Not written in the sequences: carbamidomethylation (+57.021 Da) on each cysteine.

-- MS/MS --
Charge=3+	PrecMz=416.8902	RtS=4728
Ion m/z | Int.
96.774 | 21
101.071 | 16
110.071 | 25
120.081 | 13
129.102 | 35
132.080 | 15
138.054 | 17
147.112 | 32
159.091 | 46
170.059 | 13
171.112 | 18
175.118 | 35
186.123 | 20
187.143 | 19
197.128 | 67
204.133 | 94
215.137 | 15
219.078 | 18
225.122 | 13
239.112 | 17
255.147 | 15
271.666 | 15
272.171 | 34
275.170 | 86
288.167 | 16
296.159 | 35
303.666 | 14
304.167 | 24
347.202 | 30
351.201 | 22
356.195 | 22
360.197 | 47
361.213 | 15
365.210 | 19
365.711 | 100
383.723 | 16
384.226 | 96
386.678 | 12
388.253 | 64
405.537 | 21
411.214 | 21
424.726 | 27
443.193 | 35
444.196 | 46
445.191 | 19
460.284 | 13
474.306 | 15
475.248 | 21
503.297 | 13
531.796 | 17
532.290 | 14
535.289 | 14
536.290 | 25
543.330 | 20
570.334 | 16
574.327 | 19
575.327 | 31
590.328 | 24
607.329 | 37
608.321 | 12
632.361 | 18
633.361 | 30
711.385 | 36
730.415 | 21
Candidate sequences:
  WLTHHNLATR (almost certain)
Mods: none
Chemical formula: C56H85N19O14
Precursor error: -2.9 ppm
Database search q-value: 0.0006
Observed mass: 1247.649 Da
Stretches of unproven order: A8-T9
Assignments: immonium H = 110.071; immonium W = 159.091; y1 = 175.118; a2 = 272.171; y3 = 347.202; y6++ = 356.195; b6-NH3++ = 386.678; parent-NH3+++ = 411.214; y7++ = 424.726; y4 = 460.284; y8++ = 475.248; y9++ = 531.796; y5 = 574.327; y6 = 711.385

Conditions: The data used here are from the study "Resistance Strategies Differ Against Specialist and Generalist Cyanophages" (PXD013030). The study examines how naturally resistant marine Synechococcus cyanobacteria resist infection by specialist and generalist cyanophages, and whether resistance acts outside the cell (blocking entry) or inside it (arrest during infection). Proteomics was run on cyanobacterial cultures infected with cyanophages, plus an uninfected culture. Sample details: organism: Synechococcus; treatment: cyanophage infection. Protease used: trypsin. The measurements used Q Exactive as the mass spectrometer and HCD for fragmentation.